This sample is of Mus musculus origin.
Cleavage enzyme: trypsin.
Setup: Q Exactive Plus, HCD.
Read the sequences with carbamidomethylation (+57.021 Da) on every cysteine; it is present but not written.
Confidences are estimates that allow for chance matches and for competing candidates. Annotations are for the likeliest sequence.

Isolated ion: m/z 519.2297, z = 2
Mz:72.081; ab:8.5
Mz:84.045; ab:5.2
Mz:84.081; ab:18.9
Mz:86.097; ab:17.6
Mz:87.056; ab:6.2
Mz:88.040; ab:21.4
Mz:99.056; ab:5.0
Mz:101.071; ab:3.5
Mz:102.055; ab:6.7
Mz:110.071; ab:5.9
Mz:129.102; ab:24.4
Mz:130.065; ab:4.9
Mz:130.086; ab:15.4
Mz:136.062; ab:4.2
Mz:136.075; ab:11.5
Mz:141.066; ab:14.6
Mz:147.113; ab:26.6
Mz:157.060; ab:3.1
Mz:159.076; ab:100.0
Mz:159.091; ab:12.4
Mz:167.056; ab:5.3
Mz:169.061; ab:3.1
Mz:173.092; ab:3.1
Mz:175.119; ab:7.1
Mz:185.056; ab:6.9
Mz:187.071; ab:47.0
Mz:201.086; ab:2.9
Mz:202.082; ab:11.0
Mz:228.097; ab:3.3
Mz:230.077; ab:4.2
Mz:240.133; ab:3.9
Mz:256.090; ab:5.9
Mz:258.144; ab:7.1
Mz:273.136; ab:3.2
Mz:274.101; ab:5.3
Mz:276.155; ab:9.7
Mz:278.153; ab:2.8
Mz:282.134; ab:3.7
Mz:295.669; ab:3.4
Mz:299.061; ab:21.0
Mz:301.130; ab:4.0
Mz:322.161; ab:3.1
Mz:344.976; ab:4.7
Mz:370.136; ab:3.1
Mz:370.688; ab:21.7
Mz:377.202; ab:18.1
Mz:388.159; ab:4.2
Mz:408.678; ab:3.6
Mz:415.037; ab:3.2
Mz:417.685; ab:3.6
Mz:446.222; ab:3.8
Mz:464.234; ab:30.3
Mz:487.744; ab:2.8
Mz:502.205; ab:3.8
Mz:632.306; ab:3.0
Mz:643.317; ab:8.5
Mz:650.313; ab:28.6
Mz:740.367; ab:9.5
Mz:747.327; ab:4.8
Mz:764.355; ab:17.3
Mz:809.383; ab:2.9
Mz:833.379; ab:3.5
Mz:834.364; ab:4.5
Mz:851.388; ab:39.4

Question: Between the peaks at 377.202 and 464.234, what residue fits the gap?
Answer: That is a gap of 87.032, so it matches serine (S) (residue mass 87.032).

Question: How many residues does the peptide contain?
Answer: Residue count: 9.

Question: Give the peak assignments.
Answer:
159.076 a2
187.071 b2
851.388 y7
464.234 y4
650.313 y5
147.113 y1
129.102 y1-H2O
88.040 a1
84.081 immonium K-NH3
377.202 y3
764.355 y6
130.086 y1-NH3
159.091 immonium W
202.082 int(SN)
276.155 y2
258.144 y2-H2O
102.055 immonium E
87.056 immonium N
256.090 b3-H2O
274.101 b3
84.045 immonium E-H2O
747.327 y6-NH3
834.364 y7-NH3
388.159 int(SNW)
301.130 int(NW)
446.222 y4-H2O
417.685 y7-NH3^2+
833.379 y7-H2O
273.136 int(NW-CO)
370.136 b4-H2O
169.061 b2-H2O
632.306 y5-H2O

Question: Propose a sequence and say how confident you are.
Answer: DASNWSTEK - high, 99%

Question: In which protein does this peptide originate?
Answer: Activator of 90 kDa heat shock protein ATPase homolog 1 (Ahsa1, Q8BK64), residues 31 to 39.

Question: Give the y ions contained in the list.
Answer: y1, y2, y3, y4, y5, y6 and y7.